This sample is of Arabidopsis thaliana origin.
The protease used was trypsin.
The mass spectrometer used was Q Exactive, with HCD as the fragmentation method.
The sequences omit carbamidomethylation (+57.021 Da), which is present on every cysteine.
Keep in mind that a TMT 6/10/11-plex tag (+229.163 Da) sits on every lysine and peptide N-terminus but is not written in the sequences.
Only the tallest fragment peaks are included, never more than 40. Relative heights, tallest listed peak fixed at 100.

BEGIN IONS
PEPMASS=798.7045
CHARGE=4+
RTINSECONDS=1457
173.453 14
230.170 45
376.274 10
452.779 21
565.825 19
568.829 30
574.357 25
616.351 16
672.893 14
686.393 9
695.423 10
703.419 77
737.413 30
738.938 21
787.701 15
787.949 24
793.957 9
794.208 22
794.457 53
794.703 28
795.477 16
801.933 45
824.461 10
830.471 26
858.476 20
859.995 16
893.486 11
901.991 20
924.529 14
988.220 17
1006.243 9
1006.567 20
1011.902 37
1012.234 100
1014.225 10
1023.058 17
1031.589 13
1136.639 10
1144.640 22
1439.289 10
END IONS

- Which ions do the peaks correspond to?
  * 703.419 = y4
* 794.457 = p-NH3++++
* 801.933 = b10++
* 230.170 = intact tag
* 737.413 = b9++
* 794.703 = p-NH3++++ 13C
* 830.471 = b16+++
* 574.357 = y6++
* 794.208 = p-H2O++++
* 1144.640 = y16++
* 452.779 = b4++
* 738.938 = y9++
* 901.991 = b12++
* 858.476 = b11++
* 565.825 = b6++
* 1023.058 = b14++
* 859.995 = y11++
* 616.351 = b7++
* 795.477 = y10++
* 924.529 = y12++
* 672.893 = b8++
* 1031.589 = y14++
* 893.486 = b12-NH3++
* 695.423 = y8++
* 376.274 = y1
* 686.393 = y4-NH3

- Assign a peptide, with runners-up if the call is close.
  TESKPETLEEISLESKPETK
Confidence: secure, 99%

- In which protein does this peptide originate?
  Calcium-dependent protein kinase 1 (CPK1, Q06850), residues 81 to 100 (other genes whose proteins hold it: 1).

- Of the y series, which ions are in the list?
  y1, y4, y6, y8, y9, y10, y11, y12, y14 and y16.